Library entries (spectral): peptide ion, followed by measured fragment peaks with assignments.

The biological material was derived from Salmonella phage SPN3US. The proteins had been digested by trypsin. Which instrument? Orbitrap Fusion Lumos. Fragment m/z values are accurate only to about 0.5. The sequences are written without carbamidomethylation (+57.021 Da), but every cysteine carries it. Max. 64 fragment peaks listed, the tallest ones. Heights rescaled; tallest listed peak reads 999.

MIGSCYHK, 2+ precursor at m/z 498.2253
'104.08': 137
'110.12': 41 (Imm-H)
'129.07': 27 (y1-H2O)
'130.17': 24
'136.18': 19
'143.13': 16
'147.09': 45 (y1)
'156.04': 19
'169.06': 23
'171.12': 19
'172.12': 259
'175.17': 15
'185.08': 12
'197.12': 14
'200.09': 17
'213.14': 15
'214.14': 13
'217.14': 999 (a2)
'218.22': 17
'223.10': 53
'241.18': 16
'245.07': 103 (b2)
'255.25': 14
'266.14': 77 (y2-H2O)
'284.13': 165 (y2 or b3-H2O)
'287.01': 19
'301.10': 21
'302.15': 17
'305.06': 31
'342.04': 12
'361.39': 16
'370.14': 29
'371.17': 14
'376.13': 29 (y6 2+)
'377.07': 16
'381.27': 20
'399.16': 34
'423.83': 13
'429.07': 14
'432.74': 50 (y7 2+)
'437.90': 17
'447.27': 39 (y3)
'461.20': 13
'465.57': 17
'468.22': 18
'470.16': 19
'480.38': 52
'481.24': 24
'489.47': 31
'577.18': 87
'605.12': 110
'607.25': 28 (y4)
'623.22': 57
'690.11': 17
'694.26': 48
'718.14': 21
'733.22': 94 (y6-H2O)
'734.17': 16 (y6-H2O 13C)
'736.27': 14
'751.22': 728 (y6)
'752.28': 56 (y6 13C)
'846.27': 16
'864.29': 132 (y7)
'865.30': 17 (y7 13C)
Match confidence: near certain, 99%

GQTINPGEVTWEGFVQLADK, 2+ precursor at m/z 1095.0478
'110.07': 349
'120.16': 305 (Imm-F)
'129.09': 293 (y1-H2O)
'136.16': 287
'169.13': 263 (b2-NH3)
'175.12': 334
'185.21': 223
'186.10': 539 (b2)
'187.07': 375
'201.16': 197
'213.19': 234
'215.23': 252
'228.23': 251
'233.18': 207
'240.15': 214
'243.24': 207
'259.12': 557 (a3)
'261.12': 274
'262.15': 214
'269.11': 631 (b3-H2O)
'270.20': 222
'271.16': 236
'284.14': 353
'287.22': 635 (b3)
'329.20': 326
'339.07': 202
'355.21': 274
'360.15': 261
'382.13': 364 (b4-H2O)
'383.21': 455 (b4-NH3)
'398.19': 243
'400.20': 200 (b4)
'401.13': 225
'414.26': 313
'417.17': 193
'446.25': 319 (y4)
'456.26': 198
'468.20': 199
'469.18': 224
'474.23': 232
'484.16': 352
'496.22': 227 (b5-H2O)
'497.24': 244 (b5-NH3)
'501.20': 274
'502.32': 327
'503.36': 233
'514.19': 198 (b5)
'528.17': 210
'574.23': 422 (y5)
'588.23': 227
'599.30': 199
'673.36': 305 (y6)
'717.31': 211
'830.44': 220
'831.38': 203
'838.41': 253 (y15 2+)
'877.38': 467 (y8)
'1006.44': 395 (y9)
'1019.49': 243
'1020.50': 206
'1192.40': 233 (y10)
'1226.54': 800
'1227.53': 999
'1427.54': 205
Match confidence: near certain, 99%

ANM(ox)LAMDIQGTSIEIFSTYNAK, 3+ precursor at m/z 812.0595
'120.10': 504 (Imm-F)
'129.11': 264 (y1-H2O)
'136.13': 999 (Imm-Y)
'147.09': 291 (y1)
'154.99': 216
'157.10': 235
'159.12': 214
'169.19': 223
'171.14': 230
'173.05': 273
'175.17': 229
'183.07': 306
'185.25': 278
'186.07': 334 (b2)
'187.10': 312
'197.18': 205
'199.08': 267
'200.22': 227
'201.23': 436
'211.11': 240
'213.15': 328
'214.18': 236
'215.18': 294
'227.15': 203
'228.19': 266
'229.17': 212
'242.12': 240
'243.15': 245
'244.17': 312
'246.24': 220
'261.10': 205
'284.16': 267
'286.11': 236
'300.24': 259
'315.13': 260 (b3-H2O or y3-NH3)
'330.18': 206
'332.18': 281 (y3)
'333.14': 241
'343.17': 217
'399.32': 204
'401.20': 210
'495.26': 220 (y4)
'500.11': 217
'517.14': 239 (b5)
'519.49': 213
'527.10': 246
'531.36': 201
'554.30': 213
'566.38': 235
'572.15': 203
'588.65': 289
'589.36': 289
'596.33': 256 (y5)
'598.20': 210
'599.20': 204
'631.26': 202 (b6-NH3)
'663.33': 221
'683.28': 325 (y6)
'830.37': 450 (y7)
'851.53': 218
'939.38': 204
'943.45': 284 (y8)
'980.39': 235
'1072.44': 375 (y9)
Match confidence: very likely, 95%
Runners-up: ANMLAM(ox)DIQGTSIEIFSTYNAK [long shot, 5%]